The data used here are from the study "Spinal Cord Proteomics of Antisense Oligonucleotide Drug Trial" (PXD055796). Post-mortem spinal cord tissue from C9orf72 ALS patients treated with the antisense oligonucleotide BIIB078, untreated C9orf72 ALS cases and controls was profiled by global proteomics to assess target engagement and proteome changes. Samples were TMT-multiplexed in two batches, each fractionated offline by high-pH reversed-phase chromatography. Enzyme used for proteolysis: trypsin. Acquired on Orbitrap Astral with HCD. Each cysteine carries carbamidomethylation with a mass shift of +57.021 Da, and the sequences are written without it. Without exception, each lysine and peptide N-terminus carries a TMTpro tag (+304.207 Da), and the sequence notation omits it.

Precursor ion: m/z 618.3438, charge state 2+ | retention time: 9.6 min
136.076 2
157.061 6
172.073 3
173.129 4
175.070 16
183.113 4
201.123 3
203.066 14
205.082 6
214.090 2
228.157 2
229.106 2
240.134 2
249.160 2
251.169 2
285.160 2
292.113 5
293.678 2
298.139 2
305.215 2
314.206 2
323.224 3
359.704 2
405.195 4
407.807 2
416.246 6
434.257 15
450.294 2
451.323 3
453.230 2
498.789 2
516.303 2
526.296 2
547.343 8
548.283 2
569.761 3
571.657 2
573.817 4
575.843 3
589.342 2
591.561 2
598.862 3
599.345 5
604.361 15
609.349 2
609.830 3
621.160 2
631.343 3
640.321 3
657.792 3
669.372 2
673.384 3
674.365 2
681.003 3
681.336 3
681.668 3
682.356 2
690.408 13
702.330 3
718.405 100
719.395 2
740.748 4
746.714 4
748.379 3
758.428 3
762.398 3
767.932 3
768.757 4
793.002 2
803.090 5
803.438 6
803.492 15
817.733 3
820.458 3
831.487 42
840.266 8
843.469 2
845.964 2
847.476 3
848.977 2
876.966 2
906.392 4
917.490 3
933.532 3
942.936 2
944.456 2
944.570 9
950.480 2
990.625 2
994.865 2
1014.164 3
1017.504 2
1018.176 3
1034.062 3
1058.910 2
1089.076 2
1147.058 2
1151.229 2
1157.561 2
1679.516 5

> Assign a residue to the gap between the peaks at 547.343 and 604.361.
The gap is 57.018, which matches glycine (G), residue mass 57.021.

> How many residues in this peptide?
9 residues.

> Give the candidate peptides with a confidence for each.
EIGNIISDA
Confidence in the match: confident

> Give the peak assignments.
y2 (205.08), y3 (292.11), y4 (405.20), b1 (434.26), b2 (547.34), b3 (604.36), b4 (718.41), b5 (831.49), b6 (944.57), a4 (690.41), a5 (803.49), precursor-NH3++ (609.83), internal-GN (172.07), internal-IS-CO (173.13), internal-SD-CO (175.07), internal-IS-H2O (183.11), internal-IS (201.12), internal-SD (203.07), internal-IIS (314.21), intact tag (305.22)

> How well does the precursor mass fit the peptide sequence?
The m/z should be 618.3438 in theory, so the error is +0.1 ppm.